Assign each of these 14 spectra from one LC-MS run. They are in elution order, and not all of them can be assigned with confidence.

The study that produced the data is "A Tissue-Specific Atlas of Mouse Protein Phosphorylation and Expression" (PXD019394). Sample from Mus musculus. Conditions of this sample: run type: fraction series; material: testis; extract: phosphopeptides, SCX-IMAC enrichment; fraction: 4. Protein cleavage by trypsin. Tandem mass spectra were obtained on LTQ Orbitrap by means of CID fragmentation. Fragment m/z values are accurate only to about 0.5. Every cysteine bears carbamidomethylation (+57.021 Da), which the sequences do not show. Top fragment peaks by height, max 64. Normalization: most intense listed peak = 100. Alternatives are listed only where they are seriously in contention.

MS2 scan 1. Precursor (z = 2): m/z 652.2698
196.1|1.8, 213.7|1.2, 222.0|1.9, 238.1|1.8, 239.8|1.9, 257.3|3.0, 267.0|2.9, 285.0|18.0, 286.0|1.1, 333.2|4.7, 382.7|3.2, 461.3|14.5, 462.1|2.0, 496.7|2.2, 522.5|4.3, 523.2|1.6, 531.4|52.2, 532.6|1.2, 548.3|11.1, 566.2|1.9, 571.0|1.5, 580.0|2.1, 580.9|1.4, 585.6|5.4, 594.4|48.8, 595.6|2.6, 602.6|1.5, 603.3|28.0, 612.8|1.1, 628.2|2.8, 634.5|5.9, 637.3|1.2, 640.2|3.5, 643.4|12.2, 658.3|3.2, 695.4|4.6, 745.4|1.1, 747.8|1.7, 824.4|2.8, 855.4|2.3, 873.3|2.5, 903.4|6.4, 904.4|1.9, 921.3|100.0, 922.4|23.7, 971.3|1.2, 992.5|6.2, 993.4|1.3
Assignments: 333.2 = y3+ +GTR, 461.3 = y4+ +Q, 548.3 = y5+ +S, 695.4 = y6+ +F, 824.4 = y7+ +E, 921.3 = y8+ +P, 992.5 = y9+ +A, 496.7 = y9++, 903.4 = y8-H2O+, 531.4 = y10-H3PO4++, 285.0 = b4-H3PO4+, 658.3 = b7-H3PO4+, 745.4 = b8-H3PO4+, 873.3 = b9-H3PO4+, 603.3 = prec-H3PO4++, 643.4 = prec-H2O++, 922.4 = y8+ isotope, 993.4 = y9+ isotope
Sequence: GSS[Phospho]APEFSQGTR
Confidence: 0.85
Lower-ranked matches: GS[Phospho]SAPEFSQGTR [0.15]
The doubt is over which residue is modified.
Modified residues: phosphorylation on S3; Molecular formula: C50H79N16O23P; Precursor mass error: +0.7 ppm; Share of listed intensity explained: 72%; Cleavages seen: 7 of 11; From protein: EF-hand calcium-binding domain-containing protein 6 (Efcab6, Q6P1E8)

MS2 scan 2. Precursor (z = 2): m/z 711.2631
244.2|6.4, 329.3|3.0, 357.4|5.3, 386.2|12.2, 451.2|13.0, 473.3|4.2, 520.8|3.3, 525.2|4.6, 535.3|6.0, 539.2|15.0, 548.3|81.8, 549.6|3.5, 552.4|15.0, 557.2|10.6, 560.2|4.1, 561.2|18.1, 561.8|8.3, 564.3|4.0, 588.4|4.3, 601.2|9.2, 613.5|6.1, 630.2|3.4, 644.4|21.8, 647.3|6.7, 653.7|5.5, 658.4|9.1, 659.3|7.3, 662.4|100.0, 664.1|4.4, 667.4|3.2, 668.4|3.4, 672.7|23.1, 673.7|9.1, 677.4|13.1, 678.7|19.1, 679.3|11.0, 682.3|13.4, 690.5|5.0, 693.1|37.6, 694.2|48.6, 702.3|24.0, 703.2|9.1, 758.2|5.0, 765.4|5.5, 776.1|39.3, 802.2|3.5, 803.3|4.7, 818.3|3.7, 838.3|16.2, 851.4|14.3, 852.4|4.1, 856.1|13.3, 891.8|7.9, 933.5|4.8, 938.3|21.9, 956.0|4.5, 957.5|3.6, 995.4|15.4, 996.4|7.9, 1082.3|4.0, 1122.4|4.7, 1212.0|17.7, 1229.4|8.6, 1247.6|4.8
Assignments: 451.2 = y3+ +FER, 548.3 = y4+ +P, 677.4 = y5+ +E, 851.4 = y7+ +SS, 938.3 = y8+ +S, 995.4 = y9+ +G, 658.4 = b7+, 561.2 = y11-H3PO4++, 601.2 = y11-H2O++, 329.3 = b4-H3PO4+, 386.2 = b5-H3PO4+, 473.3 = b6-H3PO4+, 560.2 = b7-H3PO4+, 647.3 = b8-H3PO4+, 776.1 = b9-H3PO4+, 856.1 = b9-H2O+, 1229.4 = b12-H2O+, 630.2 = a7+, 662.4 = prec-H3PO4++, 702.3 = prec-H2O++, 852.4 = y7+ isotope, 996.4 = y9+ isotope
Sequence: SDS[Phospho]GGSSSEPFER
Confidence: 0.80
Lower-ranked matches: S[Phospho]DSGGSSSEPFER [0.15]
The doubt is over which residue is modified.
From protein: Protein PRRC2A (Prrc2a, Q7TSC1)

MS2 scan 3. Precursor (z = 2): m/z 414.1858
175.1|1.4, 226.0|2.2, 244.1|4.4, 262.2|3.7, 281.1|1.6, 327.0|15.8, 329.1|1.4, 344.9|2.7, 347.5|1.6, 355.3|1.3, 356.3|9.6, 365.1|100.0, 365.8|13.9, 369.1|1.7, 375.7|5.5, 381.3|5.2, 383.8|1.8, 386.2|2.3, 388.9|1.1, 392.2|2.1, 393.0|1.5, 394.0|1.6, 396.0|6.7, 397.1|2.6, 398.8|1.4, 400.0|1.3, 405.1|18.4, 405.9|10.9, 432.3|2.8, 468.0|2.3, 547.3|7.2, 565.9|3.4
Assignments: 262.2 = y2+ +SR, 432.3 = y4+ +GL, 547.3 = y5+ +D, 396.0 = b3+ +S[Phospho]LD, 244.1 = y2-H2O+, 355.3 = b4-H3PO4+, 365.1 = prec-H3PO4++, 405.1 = prec-H2O++
Sequence: S[Phospho]LDGLSR
Confidence: 0.95
Modified residues: phosphorylation on S1; Molecular formula: C30H55N10O15P; Precursor mass error: -1.9 ppm; Share of listed intensity explained: 60%; Cleavages seen: 3 of 6; From protein: Dual E2 ubiquitin-conjugating enzyme/E3 ubiquitin-protein ligase BIRC6 (Birc6, O88738)

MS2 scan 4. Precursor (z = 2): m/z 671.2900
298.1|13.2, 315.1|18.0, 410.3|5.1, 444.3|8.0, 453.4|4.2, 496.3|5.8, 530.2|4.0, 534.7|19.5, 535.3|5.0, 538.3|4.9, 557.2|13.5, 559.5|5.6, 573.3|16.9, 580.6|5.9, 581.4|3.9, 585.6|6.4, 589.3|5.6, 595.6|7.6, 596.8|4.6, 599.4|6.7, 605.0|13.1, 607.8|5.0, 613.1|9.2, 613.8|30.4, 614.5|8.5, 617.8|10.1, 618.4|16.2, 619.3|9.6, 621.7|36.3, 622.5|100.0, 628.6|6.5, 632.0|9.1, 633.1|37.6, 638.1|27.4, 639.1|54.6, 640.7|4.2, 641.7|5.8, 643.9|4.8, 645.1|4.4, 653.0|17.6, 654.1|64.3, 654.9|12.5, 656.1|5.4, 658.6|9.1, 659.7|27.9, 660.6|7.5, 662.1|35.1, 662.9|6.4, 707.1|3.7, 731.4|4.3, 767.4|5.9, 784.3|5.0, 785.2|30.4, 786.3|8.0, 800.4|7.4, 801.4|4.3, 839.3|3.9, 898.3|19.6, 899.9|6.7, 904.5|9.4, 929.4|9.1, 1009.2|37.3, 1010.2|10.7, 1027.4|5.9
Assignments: 785.2 = y7+, 898.3 = y8+ +L, 1027.4 = y9+ +E, 315.1 = b2+ +WQ, 557.2 = b4+ +EL, 800.4 = y8-H3PO4+, 929.4 = y9-H3PO4+, 298.1 = b2-NH3+, 707.1 = b5-NH3+, 622.5 = prec-H3PO4++, 662.1 = prec-H2O++, 786.3 = y7+ isotope, 801.4 = y8-H3PO4+ isotope
Sequence: WQELS[Phospho]PETSGK
Confidence: 0.90
Modified residues: phosphorylation on S5; Molecular formula: C55H85N14O23P; Precursor mass error: +0.4 ppm; Share of listed intensity explained: 29%; Cleavages seen: 3 of 10; From protein: E3 ubiquitin-protein ligase RNF216 (Rnf216, P58283)

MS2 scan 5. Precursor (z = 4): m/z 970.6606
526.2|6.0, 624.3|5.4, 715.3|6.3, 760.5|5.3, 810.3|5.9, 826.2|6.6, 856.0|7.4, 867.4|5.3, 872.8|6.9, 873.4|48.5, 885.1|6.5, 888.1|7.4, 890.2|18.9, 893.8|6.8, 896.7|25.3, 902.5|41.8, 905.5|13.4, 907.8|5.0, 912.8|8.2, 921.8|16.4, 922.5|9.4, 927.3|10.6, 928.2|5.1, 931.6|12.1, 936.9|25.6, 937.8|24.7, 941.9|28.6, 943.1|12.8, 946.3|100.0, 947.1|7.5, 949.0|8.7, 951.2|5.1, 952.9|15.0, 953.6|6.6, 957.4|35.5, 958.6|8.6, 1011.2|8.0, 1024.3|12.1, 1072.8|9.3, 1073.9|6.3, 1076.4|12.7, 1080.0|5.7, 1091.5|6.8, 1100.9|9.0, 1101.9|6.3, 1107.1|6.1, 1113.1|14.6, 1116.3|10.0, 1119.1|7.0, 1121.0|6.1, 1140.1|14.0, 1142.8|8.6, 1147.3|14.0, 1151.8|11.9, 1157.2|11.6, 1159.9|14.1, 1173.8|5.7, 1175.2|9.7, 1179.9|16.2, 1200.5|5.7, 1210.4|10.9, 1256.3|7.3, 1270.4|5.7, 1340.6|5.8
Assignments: 624.3 = y10++, 1072.8 = y18++, 1116.3 = y19++ +S, 1159.9 = y20++ +S, 1210.4 = y21++ +T, 902.5 = y24+++ +PST, 526.2 = b5+, 810.3 = b7+ +QR, 1091.5 = b21-H3PO4++, 1076.4 = b20++ or y28+++, 946.3 = prec-H3PO4++++
Sequence: [Acetyl]-ALVTVQRS[Phospho]PTPSTTSSPCASEADS[Phospho]GEEECRSQPR
Confidence: 0.20
Lower-ranked matches: [Acetyl]-ALVTVQRS[Phospho]PTPSTTSSPCAS[Phospho]EADSGEEECRSQPR [0.15]; [Acetyl]-ALVTVQRS[Phospho]PTPSTTSSPCASEADSGEEECRS[Phospho]QPR [0.10]; [Acetyl]-ALVTVQRSPT[Phospho]PSTTSSPCASEADS[Phospho]GEEECRSQPR [0.05]
The doubt is over which residue is modified.

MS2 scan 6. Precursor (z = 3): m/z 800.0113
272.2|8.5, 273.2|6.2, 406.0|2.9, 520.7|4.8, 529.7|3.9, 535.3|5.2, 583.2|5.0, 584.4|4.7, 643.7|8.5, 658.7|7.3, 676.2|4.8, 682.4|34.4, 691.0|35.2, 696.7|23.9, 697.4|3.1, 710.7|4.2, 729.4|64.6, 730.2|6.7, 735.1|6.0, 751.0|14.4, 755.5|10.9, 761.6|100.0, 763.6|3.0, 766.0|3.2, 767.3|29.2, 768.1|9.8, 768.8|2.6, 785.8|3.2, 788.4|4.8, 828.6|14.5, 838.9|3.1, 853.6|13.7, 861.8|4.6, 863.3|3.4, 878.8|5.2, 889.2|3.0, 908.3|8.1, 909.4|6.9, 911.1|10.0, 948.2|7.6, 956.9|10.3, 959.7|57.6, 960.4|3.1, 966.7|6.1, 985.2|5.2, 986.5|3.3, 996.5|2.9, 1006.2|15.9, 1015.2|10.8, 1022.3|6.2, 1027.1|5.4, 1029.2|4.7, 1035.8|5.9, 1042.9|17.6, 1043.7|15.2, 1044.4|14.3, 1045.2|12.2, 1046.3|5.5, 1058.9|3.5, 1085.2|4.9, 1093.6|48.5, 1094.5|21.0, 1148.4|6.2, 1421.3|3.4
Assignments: 272.2 = y2+ +PR, 583.2 = y5+ +GSS[Phospho], 682.4 = y6+ +V, 535.3 = y10++, 853.6 = y16++, 911.1 = y17++ +D, 959.7 = y18++ +P, 1042.9 = y19++ +S[Phospho], 1093.6 = y20++ +T, 729.4 = y20+++, 863.3 = b8+, 529.7 = y11-H3PO4++, 861.8 = y17-H3PO4++, 1044.4 = y20-H3PO4++, 1015.2 = b20-H3PO4++, 908.3 = b17++ or y8-NH3+, 767.3 = prec-H3PO4+++
Sequence: IVTS[Phospho]PDGLDTYSSGDKVGSS[Phospho]PR
Confidence: 0.80
Lower-ranked matches: IVTS[Phospho]PDGLDTYSSGDKVGS[Phospho]SPR [0.10]
The doubt is over which residue is modified.
From protein: Coiled-coil domain-containing protein 138 (Ccdc138, Q0VF22)

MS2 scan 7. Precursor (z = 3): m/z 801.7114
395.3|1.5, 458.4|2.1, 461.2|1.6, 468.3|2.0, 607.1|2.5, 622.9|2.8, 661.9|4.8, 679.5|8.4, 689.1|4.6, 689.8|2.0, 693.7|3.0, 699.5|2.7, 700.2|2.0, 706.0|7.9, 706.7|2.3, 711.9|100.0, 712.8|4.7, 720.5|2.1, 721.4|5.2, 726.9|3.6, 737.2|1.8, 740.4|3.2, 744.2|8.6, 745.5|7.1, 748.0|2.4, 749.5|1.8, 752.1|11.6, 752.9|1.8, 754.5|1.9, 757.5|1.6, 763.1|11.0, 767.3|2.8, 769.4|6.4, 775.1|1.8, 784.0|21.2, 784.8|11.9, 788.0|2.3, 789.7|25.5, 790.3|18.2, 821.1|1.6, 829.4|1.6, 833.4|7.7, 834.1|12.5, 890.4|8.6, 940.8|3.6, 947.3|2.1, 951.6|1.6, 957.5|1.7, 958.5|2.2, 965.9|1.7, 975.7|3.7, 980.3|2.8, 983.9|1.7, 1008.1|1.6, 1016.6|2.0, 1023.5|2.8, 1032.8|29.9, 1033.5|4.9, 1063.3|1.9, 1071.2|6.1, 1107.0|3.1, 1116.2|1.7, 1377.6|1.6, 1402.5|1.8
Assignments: 458.4 = y4+, 689.8 = y13++, 740.4 = y14++ +T, 784.0 = y15++ +S, 833.4 = y16++ +V, 890.4 = y17++ +L, 940.8 = y18++ +T, 1032.8 = y20++ +PS, 1033.5 = y9-NH3+, 711.9 = y21-H3PO4+++, 706.7 = b15-H3PO4++, 789.7 = b16-H3PO4++
Sequence: ATS[Phospho]PSTLVSTGPSSRS[Phospho]PATTLPK
Confidence: 0.60
Lower-ranked matches: ATS[Phospho]PSTLVSTGPSSRSPAT[Phospho]TLPK [0.10]; ATS[Phospho]PSTLVSTGPSS[Phospho]RSPATTLPK [0.05]; ATS[Phospho]PSTLVSTGPSSRSPATT[Phospho]LPK [0.05]
The doubt is over which residue is modified.
From protein: Microtubule-associated protein 4 (Map4, P27546)

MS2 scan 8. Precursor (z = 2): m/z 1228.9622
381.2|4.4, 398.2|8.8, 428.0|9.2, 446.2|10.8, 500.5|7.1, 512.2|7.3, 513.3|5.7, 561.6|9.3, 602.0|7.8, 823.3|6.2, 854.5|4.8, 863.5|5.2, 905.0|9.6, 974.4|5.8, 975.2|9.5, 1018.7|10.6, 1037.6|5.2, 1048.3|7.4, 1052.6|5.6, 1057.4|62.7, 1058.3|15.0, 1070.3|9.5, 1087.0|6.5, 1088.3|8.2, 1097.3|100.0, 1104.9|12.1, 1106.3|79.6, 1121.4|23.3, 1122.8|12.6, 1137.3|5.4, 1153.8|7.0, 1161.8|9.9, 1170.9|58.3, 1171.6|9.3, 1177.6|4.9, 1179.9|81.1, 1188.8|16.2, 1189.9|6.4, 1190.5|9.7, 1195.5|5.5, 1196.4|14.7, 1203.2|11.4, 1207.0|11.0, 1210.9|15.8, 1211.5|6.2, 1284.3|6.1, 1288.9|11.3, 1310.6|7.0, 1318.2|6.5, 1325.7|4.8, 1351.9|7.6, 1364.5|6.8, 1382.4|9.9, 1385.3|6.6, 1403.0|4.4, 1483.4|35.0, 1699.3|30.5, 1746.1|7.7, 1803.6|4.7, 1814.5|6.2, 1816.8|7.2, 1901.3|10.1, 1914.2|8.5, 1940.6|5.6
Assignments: 446.2 = y4+, 823.3 = y7+ +FDD, 1104.9 = y9+ +S[Phospho]D, 1382.4 = y11+ +YN, 1483.4 = y12+ +T, 1699.3 = y14+ +SE, 1814.5 = y15+ +D, 1901.3 = y16+ +S, 1106.3 = y19++ +PNV, 1171.6 = y20++ +M, 974.4 = b9+, 428.0 = y4-H2O+, 1088.3 = y9-NH3+, 1121.4 = y10-H3PO4+, 1284.3 = y11-H3PO4+, 1385.3 = y12-H3PO4+, 1803.6 = y16-H3PO4+, 1097.3 = y19-H2O++, 1122.8 = y20-H3PO4++, 1179.9 = prec-H3PO4++
Sequence: NMPNVSDSETYNS[Phospho]DFDDSSPR
Confidence: 0.50
Lower-ranked matches: NMPNVSDSETYNSDFDDSS[Phospho]PR [0.35]; NMPNVSDSETYNSDFDDS[Phospho]SPR [0.10]
The doubt is over which residue is modified.
From protein: Deoxynucleotidyltransferase terminal-interacting protein 2 (Dnttip2, Q8R2M2)

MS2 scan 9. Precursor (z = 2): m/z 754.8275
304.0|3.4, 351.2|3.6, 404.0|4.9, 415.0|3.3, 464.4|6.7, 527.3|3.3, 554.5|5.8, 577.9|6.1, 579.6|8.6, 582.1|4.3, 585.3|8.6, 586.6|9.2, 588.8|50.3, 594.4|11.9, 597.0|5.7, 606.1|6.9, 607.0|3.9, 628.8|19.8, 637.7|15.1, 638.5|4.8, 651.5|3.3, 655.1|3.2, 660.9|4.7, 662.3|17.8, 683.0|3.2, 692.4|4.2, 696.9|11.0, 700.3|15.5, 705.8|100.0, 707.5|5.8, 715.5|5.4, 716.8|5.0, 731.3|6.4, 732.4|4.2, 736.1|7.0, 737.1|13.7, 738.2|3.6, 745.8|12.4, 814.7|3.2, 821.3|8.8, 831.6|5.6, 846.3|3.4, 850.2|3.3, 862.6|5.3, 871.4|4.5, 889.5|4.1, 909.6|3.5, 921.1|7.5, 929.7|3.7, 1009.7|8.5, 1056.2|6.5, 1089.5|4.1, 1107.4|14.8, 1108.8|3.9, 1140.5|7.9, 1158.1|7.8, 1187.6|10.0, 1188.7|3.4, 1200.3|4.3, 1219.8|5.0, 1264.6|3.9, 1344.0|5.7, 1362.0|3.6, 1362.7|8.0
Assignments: 351.2 = y3+ +GFK, 464.4 = y4+ +L, 662.3 = y6+ +PT, 1107.4 = y10+, 637.7 = y11++ +S[Phospho], 731.3 = y7-H2O+, 1089.5 = y10-H2O+, 588.8 = y11-H3PO4++, 628.8 = y11-H2O++, 304.0 = b3-H3PO4+, 582.1 = b5-H2O+, 846.3 = b8-H3PO4+, 1264.6 = b12-H3PO4+, 705.8 = prec-H3PO4++, 745.8 = prec-H2O++
Sequence: AYS[Phospho]PTCSPTLGFK
Confidence: 0.60
Lower-ranked matches: AYSPTCS[Phospho]PTLGFK [0.30]; AYSPT[Phospho]CSPTLGFK [0.05]
The doubt is over which residue is modified.
From protein: Transcription factor Gibbin (Ahdc1, Q6PAL7)

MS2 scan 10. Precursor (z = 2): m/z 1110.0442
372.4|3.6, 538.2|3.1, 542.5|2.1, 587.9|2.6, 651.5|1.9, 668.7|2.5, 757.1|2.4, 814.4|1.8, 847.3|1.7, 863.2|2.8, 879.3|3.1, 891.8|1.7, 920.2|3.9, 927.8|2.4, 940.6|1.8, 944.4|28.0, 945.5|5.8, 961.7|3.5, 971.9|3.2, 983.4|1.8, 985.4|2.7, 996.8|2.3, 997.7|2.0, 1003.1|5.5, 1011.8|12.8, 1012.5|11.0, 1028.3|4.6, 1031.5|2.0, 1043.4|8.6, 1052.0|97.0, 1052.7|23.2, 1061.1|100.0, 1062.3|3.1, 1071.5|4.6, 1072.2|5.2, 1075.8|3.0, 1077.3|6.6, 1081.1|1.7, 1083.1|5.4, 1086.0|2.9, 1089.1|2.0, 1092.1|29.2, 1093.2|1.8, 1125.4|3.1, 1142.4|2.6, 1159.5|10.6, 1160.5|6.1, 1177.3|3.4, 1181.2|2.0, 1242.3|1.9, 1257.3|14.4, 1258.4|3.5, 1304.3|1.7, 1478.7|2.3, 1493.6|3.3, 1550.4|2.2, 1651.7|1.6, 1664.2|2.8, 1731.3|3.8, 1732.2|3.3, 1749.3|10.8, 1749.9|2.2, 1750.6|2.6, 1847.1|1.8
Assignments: 538.2 = y4+, 944.4 = y8+, 757.1 = y13++, 1075.8 = y10-H3PO4+, 1061.1 = prec-H3PO4++, 945.5 = y8+ isotope
Sequence: EPLS[Phospho]SINPQKTPPVLS[Phospho]PVR
Confidence: 0.45
Lower-ranked matches: EPLSSINPQKT[Phospho]PPVLS[Phospho]PVR [0.30]; EPLSS[Phospho]INPQKTPPVLS[Phospho]PVR [0.25]
The doubt is over which residue is modified.
From protein: Transcription initiation factor TFIID subunit 3 (Taf3, Q5HZG4)

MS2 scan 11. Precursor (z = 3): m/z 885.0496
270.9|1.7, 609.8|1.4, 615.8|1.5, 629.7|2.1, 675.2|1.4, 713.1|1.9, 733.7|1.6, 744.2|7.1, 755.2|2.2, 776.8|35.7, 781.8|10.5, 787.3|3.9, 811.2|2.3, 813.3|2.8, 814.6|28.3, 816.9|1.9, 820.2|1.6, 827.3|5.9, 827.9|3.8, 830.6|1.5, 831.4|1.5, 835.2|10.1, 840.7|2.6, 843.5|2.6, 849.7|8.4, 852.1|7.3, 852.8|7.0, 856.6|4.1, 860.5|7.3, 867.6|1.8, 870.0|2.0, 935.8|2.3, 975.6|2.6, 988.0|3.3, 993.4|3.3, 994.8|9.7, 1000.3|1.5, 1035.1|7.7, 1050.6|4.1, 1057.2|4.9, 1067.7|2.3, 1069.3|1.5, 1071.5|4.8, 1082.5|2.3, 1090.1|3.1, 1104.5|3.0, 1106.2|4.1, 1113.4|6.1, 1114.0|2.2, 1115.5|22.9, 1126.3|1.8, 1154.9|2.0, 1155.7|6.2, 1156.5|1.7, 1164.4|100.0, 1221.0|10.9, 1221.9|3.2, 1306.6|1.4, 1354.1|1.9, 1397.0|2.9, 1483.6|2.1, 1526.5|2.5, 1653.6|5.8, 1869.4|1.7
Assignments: 1653.6 = y14+, 827.3 = y14++, 1050.6 = y18++, 1164.4 = y20++ +PM, 776.8 = y20+++, 1221.0 = y21++ +L, 814.6 = y21+++, 781.8 = b14++, 1115.5 = y20-H3PO4++, 994.8 = b18-H2O++, 849.7 = b22-H2O+++ or b22-NH3+++
Sequence: LVLPMDDSEPALNS[Phospho]LDDTRHS[Phospho]PA
Confidence: 0.55
Lower-ranked matches: LVLPMDDSEPALNSLDDT[Phospho]RHS[Phospho]PA [0.20]; LVLPMDDSEPALNS[Phospho]LDDT[Phospho]RHSPA [0.05]
The doubt is over which residue is modified.
From protein: Sodium/hydrogen exchanger 6 (Slc9a6, A1L3P4)

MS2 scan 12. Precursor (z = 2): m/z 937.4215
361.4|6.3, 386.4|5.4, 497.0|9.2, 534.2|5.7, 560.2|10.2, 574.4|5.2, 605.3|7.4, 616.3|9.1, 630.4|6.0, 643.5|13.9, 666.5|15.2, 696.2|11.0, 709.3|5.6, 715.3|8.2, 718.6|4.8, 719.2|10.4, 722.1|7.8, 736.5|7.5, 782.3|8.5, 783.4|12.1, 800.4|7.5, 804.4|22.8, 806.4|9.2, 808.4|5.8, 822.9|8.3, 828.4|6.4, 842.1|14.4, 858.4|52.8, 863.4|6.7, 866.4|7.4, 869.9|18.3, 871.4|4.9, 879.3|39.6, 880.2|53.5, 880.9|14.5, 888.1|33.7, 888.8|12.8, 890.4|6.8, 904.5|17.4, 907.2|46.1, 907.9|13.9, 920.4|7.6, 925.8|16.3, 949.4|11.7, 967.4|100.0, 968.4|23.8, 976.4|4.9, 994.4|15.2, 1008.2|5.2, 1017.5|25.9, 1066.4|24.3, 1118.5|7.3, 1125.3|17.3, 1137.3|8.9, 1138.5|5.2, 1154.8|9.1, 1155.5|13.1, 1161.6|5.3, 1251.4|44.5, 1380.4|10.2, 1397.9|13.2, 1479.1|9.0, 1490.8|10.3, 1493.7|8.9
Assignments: 696.2 = y5+, 783.4 = y6+ +S, 880.2 = y7+ +P, 967.4 = y8+ +S, 1066.4 = y9+ +V, 1137.3 = y10+ +A, 1251.4 = y12+ +GG, 858.4 = y16++, 808.4 = b9+, 907.2 = b10+ +V, 994.4 = b11+ +S, 782.3 = y7-H3PO4+, 863.4 = y7-NH3+, 949.4 = y8-H2O+, 605.3 = b6-H2O+, 719.2 = b8-H2O+, 890.4 = b10-NH3+, 976.4 = b11-H2O+, 709.3 = a8+, 888.1 = prec-H3PO4++
Sequence: ASFFGIGGAVSPSPCS[Phospho]PR
Confidence: 0.50
Lower-ranked matches: ASFFGIGGAVSPS[Phospho]PCSPR [0.40]
The doubt is over which residue is modified.
From protein: Serine/threonine-protein kinase Nek1 (Nek1, P51954)

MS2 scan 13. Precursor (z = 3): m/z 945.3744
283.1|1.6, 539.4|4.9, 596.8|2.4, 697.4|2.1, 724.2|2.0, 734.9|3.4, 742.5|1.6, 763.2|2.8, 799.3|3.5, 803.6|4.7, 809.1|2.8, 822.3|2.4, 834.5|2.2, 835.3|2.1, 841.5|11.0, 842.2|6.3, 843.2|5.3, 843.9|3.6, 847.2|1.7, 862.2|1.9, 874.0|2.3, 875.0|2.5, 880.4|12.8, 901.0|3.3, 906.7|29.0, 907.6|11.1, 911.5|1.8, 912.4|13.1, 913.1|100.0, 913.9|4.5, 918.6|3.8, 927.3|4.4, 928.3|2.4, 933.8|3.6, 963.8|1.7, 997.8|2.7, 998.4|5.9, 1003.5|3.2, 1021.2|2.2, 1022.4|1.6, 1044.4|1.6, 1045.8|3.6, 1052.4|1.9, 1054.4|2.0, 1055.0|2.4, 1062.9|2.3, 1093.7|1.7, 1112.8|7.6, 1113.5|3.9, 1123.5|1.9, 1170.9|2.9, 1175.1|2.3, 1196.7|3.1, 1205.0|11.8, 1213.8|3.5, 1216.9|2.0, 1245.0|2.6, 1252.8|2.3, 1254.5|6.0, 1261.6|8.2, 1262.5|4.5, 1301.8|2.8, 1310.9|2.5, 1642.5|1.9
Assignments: 539.4 = y9++, 997.8 = y16++, 1021.2 = b8+, 1642.5 = b13+, 1205.0 = y20-H3PO4++, 1245.0 = y20-H2O++, 1261.6 = y21-H3PO4++, 841.5 = y21-H3PO4+++, 742.5 = b7-H3PO4+, 1003.5 = b8-H2O+, 1052.4 = b9-H3PO4+, 1045.8 = b18-H3PO4++, 913.1 = prec-H3PO4+++, 1022.4 = b8+ isotope
Sequence: TLLS[Phospho]DTET[Phospho]ECGCDDSKTDISWLK
Confidence: 0.50
Lower-ranked matches: TLLS[Phospho]DT[Phospho]ETECGCDDSKTDISWLK [0.35]
The doubt is over which residue is modified.
From protein: Synaptonemal complex protein 2 (Sycp2, Q9CUU3)

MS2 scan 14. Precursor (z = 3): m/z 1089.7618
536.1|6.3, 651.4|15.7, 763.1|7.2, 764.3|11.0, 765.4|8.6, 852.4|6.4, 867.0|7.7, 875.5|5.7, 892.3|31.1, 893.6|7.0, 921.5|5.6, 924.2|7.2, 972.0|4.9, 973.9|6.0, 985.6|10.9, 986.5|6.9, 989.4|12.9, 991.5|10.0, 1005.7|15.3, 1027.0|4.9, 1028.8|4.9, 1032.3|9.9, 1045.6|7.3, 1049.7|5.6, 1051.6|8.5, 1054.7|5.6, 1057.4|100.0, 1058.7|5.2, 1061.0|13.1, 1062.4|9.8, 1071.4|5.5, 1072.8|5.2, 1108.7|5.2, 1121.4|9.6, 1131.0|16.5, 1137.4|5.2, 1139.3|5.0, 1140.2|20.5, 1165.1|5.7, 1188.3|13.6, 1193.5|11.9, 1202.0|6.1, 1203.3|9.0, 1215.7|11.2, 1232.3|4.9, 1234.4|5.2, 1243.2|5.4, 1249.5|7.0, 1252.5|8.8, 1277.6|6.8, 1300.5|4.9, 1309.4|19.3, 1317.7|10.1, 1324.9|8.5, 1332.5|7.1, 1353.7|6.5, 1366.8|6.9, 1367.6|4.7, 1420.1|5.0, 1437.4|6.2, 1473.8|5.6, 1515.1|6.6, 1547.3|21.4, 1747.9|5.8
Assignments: 536.1 = y4+, 651.4 = y5+ +D, 764.3 = y6+ +L, 892.3 = y7+ +Q, 991.5 = y8+ +V, 1062.4 = y9+ +A, 1193.5 = y10+ +M, 1188.3 = b20++, 1252.5 = b21++ +Q, 1309.4 = b22++ +L, 1473.8 = b25++ +DDV, 1547.3 = b26++ +F, 1249.5 = y22-H3PO4++, 867.0 = b15-H3PO4++, 924.2 = b16-H3PO4++, 1317.7 = b23-H3PO4++, 1203.3 = b21-H3PO4++ or b10-NH3+, 1057.4 = prec-H3PO4+++
Sequence: S[Phospho]ECSQASCTES[Phospho]KSEVDEMAVQLDDVFR
Confidence: 0.15
Lower-ranked matches: S[Phospho]ECSQASCTESKS[Phospho]EVDEMAVQLDDVFR [0.15]; S[Phospho]ECSQAS[Phospho]CTESKSEVDEMAVQLDDVFR [0.10]; SECS[Phospho]QAS[Phospho]CTESKSEVDEMAVQLDDVFR [0.10]
The doubt is over which residue is modified.